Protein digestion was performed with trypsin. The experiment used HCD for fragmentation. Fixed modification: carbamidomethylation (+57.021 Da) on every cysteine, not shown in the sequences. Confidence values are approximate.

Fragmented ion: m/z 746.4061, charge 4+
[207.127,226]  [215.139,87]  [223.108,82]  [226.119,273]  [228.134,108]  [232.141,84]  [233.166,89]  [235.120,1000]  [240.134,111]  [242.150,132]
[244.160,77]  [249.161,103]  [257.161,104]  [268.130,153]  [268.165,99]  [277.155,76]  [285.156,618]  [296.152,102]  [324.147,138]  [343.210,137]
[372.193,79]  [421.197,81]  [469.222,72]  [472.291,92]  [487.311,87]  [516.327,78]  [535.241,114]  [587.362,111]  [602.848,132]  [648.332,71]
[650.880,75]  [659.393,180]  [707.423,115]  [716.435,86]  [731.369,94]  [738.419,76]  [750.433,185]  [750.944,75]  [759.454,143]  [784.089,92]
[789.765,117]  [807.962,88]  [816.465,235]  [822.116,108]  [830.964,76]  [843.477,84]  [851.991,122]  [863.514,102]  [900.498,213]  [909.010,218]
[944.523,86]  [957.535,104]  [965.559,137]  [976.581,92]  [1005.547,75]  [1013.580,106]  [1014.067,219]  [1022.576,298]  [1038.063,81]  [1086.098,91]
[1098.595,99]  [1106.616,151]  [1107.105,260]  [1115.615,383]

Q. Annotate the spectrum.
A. y4 at 487.311 | y4++ at 244.160 | y10++ at 602.848 | y11++ at 659.393 | y13++ at 759.454 | y14++ at 816.465 | y15++ at 851.991 | y16++ at 909.010 | y17++ at 965.559 | y18++ at 1022.576 | y19++ at 1115.615 | y21+++ at 822.116 | b3 at 285.156 | y11-NH3++ at 650.880 | y12-NH3++ at 707.423 | y13-NH3++ at 750.944 | y14-NH3++ at 807.962 | y15-NH3++ at 843.477 | y16-NH3++ at 900.498 | y18-H2O++ at 1013.580 | y18-NH3++ at 1014.067 | y19-H2O++ at 1106.616 | y19-NH3++ at 1107.105 | b3-NH3 at 268.130 | a3 at 257.161 | int. NI at 228.134 | int. PH at 235.120 | int. IY-CO at 249.161 | int. IY at 277.155 | int. HW-CO at 296.152 | int. HW at 324.147 | int. PHW at 421.197 | int. YAPH at 469.222 | int. PHWN at 535.241

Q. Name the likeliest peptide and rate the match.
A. NGIYAPHWNINANSLLYVIRGEGRVR
Probability: 90%
Other possibilities: none close

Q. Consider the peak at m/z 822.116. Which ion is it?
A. The peak at m/z 822.116 belongs to y21+++, i.e. the last 21 residues (PHWNINANSLLYVIRGEGRVR), charge 3+.

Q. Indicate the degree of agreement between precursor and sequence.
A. The calculated m/z comes out at 746.4007, for an error of +7.3 ppm.

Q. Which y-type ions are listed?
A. y4, y10, y11, y13, y14, y15, y16, y17, y18, y19 and y21.